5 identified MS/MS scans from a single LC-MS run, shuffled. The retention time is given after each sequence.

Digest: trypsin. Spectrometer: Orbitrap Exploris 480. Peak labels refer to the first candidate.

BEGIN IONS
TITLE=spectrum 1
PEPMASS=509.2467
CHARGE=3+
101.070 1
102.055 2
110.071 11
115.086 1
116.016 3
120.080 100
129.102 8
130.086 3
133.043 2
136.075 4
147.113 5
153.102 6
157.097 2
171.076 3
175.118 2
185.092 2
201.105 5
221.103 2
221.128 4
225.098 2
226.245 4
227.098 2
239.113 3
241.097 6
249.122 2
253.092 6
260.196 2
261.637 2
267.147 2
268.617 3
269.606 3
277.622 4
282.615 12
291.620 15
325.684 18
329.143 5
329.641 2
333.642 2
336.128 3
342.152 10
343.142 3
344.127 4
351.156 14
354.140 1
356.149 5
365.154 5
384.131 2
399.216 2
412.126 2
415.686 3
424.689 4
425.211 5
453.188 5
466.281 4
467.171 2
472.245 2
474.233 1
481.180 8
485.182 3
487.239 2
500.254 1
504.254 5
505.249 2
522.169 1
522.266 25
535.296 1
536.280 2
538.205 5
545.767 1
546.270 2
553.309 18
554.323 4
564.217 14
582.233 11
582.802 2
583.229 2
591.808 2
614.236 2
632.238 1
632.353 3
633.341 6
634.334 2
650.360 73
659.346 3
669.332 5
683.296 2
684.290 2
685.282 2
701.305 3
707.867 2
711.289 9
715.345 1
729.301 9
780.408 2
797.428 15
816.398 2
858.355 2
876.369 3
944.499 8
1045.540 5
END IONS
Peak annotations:
120.080	imm. F
650.360	y5
553.309	y4
325.684	y5(2+)
291.620	b5(2+)
797.428	y6
564.217	b5-H2O
282.615	b5-H2O(2+)
110.071	imm. H
582.233	b5
711.289	b6-H2O
729.301	b6
129.102	y1-H2O
944.499	y7
481.180	b4
633.341	y5-NH3
241.097	b4(2+)
253.092	internal DH
365.154	b6(2+)
147.113	y1
356.149	b6-H2O(2+)
453.188	a4
504.254	internal PSYR
201.105	a2
1045.540	y8
344.127	b3
136.075	imm. Y
221.128	internal TF-CO
466.281	y3
130.086	y1-NH3
239.113	internal HT
632.353	y5-H2O
701.305	a6
336.128	internal DHT-H2O
876.369	b7
485.182	internal MDHT
384.131	internal MDH
225.098	internal DH-CO
536.280	y4-NH3
157.097	internal PS-CO
185.092	internal PS
249.122	internal TF
780.408	y6-NH3
582.802	y9-H2O(2+)
858.355	b7-H2O
399.216	y6(2+)
591.808	y9(2+)
221.103	internal HT-H2O
535.296	y4-H2O
354.140	internal DHT
Likeliest peptide: PMDHTFFPSYRK
Match probability: 99%
Other contenders: n/a
Recorded at 19.0 min

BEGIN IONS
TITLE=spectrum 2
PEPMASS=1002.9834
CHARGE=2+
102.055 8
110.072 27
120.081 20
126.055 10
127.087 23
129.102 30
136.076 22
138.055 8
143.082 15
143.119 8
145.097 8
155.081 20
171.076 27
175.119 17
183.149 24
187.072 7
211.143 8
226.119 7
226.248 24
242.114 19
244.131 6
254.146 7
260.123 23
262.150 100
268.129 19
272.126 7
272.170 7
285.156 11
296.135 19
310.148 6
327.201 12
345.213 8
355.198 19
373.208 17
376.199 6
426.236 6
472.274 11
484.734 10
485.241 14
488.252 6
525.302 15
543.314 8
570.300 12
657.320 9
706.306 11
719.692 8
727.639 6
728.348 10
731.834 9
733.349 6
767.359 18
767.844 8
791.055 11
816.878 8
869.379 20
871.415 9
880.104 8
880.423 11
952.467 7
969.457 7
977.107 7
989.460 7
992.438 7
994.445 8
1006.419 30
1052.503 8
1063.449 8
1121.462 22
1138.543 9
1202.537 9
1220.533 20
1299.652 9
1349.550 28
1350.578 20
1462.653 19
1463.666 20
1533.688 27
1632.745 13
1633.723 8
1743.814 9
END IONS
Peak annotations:
262.150	y2
1006.419	y9
1349.550	y12
1533.688	y14
110.072	imm. H
260.123	b3
136.076	imm. Y
1121.462	y10
1220.533	y11
1463.666	y13 M+1
869.379	y8
355.198	b4-H2O
242.114	b3-H2O
1462.653	y13
767.359	y14(2+)
373.208	b4
175.119	y1
525.302	b6-H2O
1632.745	y15
472.274	b5
706.306	y7
1299.652	b12
731.834	y13(2+)
1202.537	y11-H2O
1743.814	b17
345.213	a4
543.314	b6
102.055	imm. E
816.878	y15(2+)
952.467	y18(2+)
Likeliest peptide: TGTIVALEVDHYSNAGN(deam)SR
Match probability: 98%
Other contenders: n/a
Recorded at 21.9 min

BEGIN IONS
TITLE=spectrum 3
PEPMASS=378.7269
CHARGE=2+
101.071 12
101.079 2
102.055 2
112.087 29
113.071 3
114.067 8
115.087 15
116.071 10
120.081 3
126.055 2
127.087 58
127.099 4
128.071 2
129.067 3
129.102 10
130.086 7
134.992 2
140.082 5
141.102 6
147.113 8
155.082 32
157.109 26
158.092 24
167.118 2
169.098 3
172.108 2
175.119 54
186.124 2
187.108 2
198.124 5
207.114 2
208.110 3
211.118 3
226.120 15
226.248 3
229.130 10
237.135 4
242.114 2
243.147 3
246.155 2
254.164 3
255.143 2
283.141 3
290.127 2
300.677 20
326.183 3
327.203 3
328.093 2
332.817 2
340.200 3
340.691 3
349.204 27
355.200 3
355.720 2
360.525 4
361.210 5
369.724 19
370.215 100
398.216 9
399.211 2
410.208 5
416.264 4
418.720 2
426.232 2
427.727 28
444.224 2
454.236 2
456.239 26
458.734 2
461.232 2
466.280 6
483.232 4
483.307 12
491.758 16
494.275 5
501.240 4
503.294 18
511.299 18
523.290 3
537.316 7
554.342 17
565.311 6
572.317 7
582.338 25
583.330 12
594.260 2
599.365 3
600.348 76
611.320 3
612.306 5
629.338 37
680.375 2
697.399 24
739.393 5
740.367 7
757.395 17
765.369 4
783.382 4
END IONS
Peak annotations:
370.215	p-NH3(2+)
600.348	y6
175.119	y1
112.087	imm. R-NH3
157.109	y1-H2O
582.338	b6
158.092	y1-NH3
300.677	y6(2+)
369.724	p-H2O(2+)
511.299	b5
503.294	y5
554.342	a6
483.307	a5
229.130	y2-NH3
398.216	b4
565.311	b6-NH3
494.275	b5-NH3
237.135	b2-NH3
416.264	y4
254.164	b2
243.147	y5-H2O(2+)
355.200	internal PSGI
246.155	y2
242.114	internal PSG
Likeliest peptide: RPSGIAR
Match probability: 99%
Other contenders: n/a
Recorded at 5.3 min

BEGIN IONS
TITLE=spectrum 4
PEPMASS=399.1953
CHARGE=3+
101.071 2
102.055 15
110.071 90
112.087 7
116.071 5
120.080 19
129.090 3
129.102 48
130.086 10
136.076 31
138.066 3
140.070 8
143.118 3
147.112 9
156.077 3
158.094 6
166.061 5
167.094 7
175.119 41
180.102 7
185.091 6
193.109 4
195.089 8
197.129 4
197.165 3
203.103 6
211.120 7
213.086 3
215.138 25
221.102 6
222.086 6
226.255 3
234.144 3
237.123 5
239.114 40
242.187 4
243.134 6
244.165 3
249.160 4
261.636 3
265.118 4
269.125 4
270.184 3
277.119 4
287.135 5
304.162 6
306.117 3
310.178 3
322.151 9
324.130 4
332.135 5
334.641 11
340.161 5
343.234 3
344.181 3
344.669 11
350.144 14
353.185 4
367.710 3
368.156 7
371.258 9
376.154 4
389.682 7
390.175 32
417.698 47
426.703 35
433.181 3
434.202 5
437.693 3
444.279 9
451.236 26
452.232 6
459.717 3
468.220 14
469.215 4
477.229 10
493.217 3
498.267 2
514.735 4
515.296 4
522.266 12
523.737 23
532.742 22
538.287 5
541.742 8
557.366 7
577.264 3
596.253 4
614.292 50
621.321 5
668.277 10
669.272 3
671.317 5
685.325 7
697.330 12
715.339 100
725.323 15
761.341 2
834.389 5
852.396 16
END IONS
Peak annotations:
715.339	y5
110.071	imm. H
614.292	y4
417.698	y6-H2O(2+)
175.119	y1
239.114	internal TH
426.703	y6(2+)
136.076	imm. Y
215.138	a2
532.742	y8-H2O(2+)
120.080	imm. F
852.396	y6
102.055	imm. E
468.220	y7-H2O(2+)
350.144	internal ETH-H2O
697.330	y5-H2O
477.229	y7(2+)
322.151	internal THT-H2O
541.742	y8(2+)
368.156	internal ETH
112.087	imm. R-NH3
211.120	internal TH-CO
221.102	internal TH-H2O
158.094	y1-NH3
243.134	b2
304.162	y2
237.123	internal TY-CO
834.389	y6-H2O
287.135	y2-NH3
340.161	internal THT
434.202	y3-NH3
277.119	internal FE
265.118	internal TY
344.181	b3
Likeliest peptide: LETHTYFER
Match probability: 99%
Other contenders: n/a
Recorded at 14.6 min

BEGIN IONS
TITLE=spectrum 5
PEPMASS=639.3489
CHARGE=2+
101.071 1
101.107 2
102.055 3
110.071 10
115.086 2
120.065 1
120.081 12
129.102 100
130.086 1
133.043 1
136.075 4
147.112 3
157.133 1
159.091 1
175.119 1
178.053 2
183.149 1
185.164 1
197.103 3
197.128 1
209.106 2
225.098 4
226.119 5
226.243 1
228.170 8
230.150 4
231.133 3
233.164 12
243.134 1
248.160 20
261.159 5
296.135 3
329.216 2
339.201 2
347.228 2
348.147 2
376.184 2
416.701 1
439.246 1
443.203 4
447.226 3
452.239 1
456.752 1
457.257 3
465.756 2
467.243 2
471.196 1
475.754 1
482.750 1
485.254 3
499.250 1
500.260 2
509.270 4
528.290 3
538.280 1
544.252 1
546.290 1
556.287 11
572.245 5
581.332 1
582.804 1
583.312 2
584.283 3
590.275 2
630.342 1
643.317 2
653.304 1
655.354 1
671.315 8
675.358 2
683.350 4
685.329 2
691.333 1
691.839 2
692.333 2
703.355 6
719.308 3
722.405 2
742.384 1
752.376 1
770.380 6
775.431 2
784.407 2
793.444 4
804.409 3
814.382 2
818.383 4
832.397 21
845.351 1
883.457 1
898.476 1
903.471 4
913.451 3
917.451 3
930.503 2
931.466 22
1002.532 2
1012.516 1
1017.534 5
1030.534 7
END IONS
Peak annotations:
931.466	b8
832.397	b7
248.160	y2
120.081	imm. F
233.164	a2
556.287	b5
110.071	imm. H
228.170	internal VK
1030.534	b9
703.355	b6
1017.534	y9
261.159	b2
225.098	internal SH
230.150	y2-H2O
793.444	y7
903.471	a8
443.203	internal FSHA
509.270	y9(2+)
485.254	b4
296.135	internal SHA
457.257	a4
913.451	b8-H2O
102.055	y1-H2O
231.133	y2-NH3
447.226	internal AFEV
528.290	a5
197.103	internal SH-CO
347.228	y3
467.243	b4-H2O
930.503	y8
814.382	b7-H2O
500.260	y9-H2O(2+)
376.184	internal FEV
675.358	a6
101.107	imm. K
329.216	y3-H2O
465.756	y8(2+)
722.405	y6
775.431	y7-H2O
582.804	y10(2+)
456.752	y8-H2O(2+)
630.342	p-H2O(2+)
1012.516	b9-H2O
120.065	y1
416.701	b7(2+)
538.280	b5-H2O
Likeliest peptide: LFSHAFEVVKT
Match probability: 99%
Other contenders: n/a
Recorded at 24.9 min